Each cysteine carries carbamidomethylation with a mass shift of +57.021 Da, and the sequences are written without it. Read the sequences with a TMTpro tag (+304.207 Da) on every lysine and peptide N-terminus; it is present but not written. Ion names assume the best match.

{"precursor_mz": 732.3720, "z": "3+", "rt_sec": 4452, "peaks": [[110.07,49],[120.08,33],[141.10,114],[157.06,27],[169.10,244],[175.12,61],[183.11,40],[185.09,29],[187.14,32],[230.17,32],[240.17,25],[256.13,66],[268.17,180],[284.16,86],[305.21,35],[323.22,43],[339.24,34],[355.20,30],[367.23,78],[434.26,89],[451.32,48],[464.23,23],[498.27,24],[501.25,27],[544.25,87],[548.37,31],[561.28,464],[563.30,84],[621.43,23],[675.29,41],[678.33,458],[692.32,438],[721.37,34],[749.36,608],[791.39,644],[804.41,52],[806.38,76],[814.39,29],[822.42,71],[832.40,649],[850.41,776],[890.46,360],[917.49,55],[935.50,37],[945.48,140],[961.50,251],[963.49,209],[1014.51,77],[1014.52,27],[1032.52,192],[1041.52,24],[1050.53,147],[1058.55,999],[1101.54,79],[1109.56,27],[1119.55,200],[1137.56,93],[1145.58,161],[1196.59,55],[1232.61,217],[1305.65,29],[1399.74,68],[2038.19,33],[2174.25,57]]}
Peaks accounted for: 175.12 is y1; 464.23 is y4; 561.28 is y5; 692.32 is y6; 791.39 is y7; 890.46 is y8; 961.50 is y9; 1058.55 is y10; 1145.58 is y11; 1232.61 is y12; 434.26 is b1; 563.30 is b2; 678.33 is b3; 749.36 is b4; 850.41 is b5; 963.49 is b6; 1050.53 is b7; 1137.56 is b8; 1305.65 is b10; 544.25 is y5-NH3; 675.29 is y6-NH3; 1041.52 is y10-NH3; 832.40 is b5-H2O; 945.48 is b6-H2O; 1032.52 is b7-H2O; 1119.55 is b8-H2O; 721.37 is a4; 822.42 is a5; 935.50 is a6; 1109.56 is a8; 141.10 is internal-PA-CO; 169.10 is internal-PA; 185.09 is internal-SP; 256.13 is internal-SPA; 268.17 is internal-PAV; 355.20 is internal-SPAV; 367.23 is internal-PAVV; 498.27 is internal-PAVVM; 305.21 is intact tag
Suggested sequence: EEDATLSSPAVVMPTMGR, probability 99%
Molecular formula: C86[13C]7H156N22[15N]2O32S2; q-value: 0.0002; From protein: Methylmalonate-semialdehyde/malonate-semialdehyde dehydrogenase [acylating], mitochondrial (Aldh6a1, Q02253); Location: 518-535; Protein's organism: Rattus norvegicus; Measured neutral mass: 2194.094 Da; Stretches of unproven order: T15-G17

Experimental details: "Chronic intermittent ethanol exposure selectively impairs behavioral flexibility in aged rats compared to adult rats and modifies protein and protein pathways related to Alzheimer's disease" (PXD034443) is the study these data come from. The sample material stems from Rattus norvegicus. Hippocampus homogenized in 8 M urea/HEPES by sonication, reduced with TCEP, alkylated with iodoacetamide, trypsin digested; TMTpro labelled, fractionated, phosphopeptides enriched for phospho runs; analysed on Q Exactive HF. Recorded for this sample: material: hippocampus; time: aged (70 weeks old at start); tmt mix: ethanol gavage and water gavage rats; fraction: 16. Proteins were proteolysed with trypsin. Acquisition instrument: Q Exactive HF.